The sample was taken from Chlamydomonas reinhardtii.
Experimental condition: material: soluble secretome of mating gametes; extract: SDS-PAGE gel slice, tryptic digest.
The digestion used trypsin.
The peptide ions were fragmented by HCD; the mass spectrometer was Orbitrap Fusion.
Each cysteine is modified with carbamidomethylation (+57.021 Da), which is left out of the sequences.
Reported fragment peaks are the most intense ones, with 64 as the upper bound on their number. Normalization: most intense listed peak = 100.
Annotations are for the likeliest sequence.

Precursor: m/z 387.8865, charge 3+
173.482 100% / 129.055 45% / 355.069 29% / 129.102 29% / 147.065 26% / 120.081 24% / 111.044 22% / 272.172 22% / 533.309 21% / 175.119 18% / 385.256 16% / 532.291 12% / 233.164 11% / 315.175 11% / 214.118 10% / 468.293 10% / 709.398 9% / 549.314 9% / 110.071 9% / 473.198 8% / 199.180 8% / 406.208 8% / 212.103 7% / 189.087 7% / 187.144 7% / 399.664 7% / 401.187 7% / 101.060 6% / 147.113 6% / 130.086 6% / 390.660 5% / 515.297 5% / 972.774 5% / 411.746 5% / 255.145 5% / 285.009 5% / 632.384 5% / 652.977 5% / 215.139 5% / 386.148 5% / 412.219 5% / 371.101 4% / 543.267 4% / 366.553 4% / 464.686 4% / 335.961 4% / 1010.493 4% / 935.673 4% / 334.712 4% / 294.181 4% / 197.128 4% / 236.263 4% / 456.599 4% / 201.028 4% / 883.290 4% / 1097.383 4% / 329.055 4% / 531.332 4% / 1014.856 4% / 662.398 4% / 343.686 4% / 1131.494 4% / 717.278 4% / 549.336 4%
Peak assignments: y1 +R = 175.119, y2 +P = 272.172, y3 +L = 385.256, y4 +M[+15.9949] = 532.291, y5 2+ +P = 315.175, y6 2+ +G = 343.686, b5 = 533.309, y2-NH3 = 255.145, y4-CH4SO = 468.293, y7-CH4SO = 709.398, b5-H2O = 515.297, precursor-CH4SO 3+ = 366.553, immonium F = 120.081
Top hit: KFLSGPM[+15.9949]LPR
Confidence in the match: confident, 99%
Other candidates: none
PTMs: oxidation on M7
Error: +0.1 ppm
Share of listed intensity explained: 25%
Cleavages seen: 6 of 9
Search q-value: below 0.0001
Taxon: Chlamydomonas reinhardtii
Stretches of unproven order: K1-S4